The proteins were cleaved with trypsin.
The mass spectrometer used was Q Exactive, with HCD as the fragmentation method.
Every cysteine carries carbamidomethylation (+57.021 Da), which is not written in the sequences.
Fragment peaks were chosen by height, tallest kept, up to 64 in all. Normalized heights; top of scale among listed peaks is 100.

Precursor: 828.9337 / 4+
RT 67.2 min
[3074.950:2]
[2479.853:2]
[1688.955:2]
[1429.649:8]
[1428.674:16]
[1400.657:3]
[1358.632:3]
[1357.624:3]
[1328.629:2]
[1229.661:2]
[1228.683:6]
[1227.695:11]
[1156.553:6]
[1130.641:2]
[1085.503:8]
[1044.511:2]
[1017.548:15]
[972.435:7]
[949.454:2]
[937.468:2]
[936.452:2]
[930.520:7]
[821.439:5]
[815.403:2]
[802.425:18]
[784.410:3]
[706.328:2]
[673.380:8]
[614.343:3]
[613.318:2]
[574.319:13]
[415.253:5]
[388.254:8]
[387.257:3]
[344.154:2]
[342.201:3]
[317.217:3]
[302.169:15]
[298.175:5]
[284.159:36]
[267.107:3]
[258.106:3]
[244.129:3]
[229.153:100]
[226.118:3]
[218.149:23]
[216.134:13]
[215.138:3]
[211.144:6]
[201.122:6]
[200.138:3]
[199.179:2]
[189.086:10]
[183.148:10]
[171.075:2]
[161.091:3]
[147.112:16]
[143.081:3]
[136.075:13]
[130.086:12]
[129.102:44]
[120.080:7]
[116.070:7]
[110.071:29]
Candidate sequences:
1) STLIDKYDLSNLHEIASGGAPLSKEVGEAVAK 0.99
Modifications: none; Formula: C145H238N38O50; Precursor error: -5.8 ppm; Explained intensity: 64%; Backbone bonds with an ion: 17 of 31; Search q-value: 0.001; Observed mass: 3311.706 Da
Peak labels:
129.102 y_1-H2O
284.159 b_3-H2O
110.071 imm(H)
218.149 y_2
802.425 y_8
147.112 y_1
1017.548 y_10
302.169 b_3
574.319 y_6
136.075 imm(Y)
216.134 int SK
130.086 y_1-NH3
1227.695 y_12
183.148 int PL-CO
189.086 b_2
388.254 y_4
673.380 y_7
930.520 y_9
201.122 y_2-NH3
211.144 int PL
415.253 b_4
298.175 int PLS
821.439 b_7
161.091 a_2
267.107 int HE
244.129 int DK
317.217 y_3
342.201 int LID
784.410 y_8-H2O
215.138 int TL
226.118 int GAP
200.138 y_2-H2O
387.257 a_4
258.106 int GEA
614.343 y_12 2+
815.403 b_14 2+
936.452 b_8
1130.641 y_11
171.075 b_2-H2O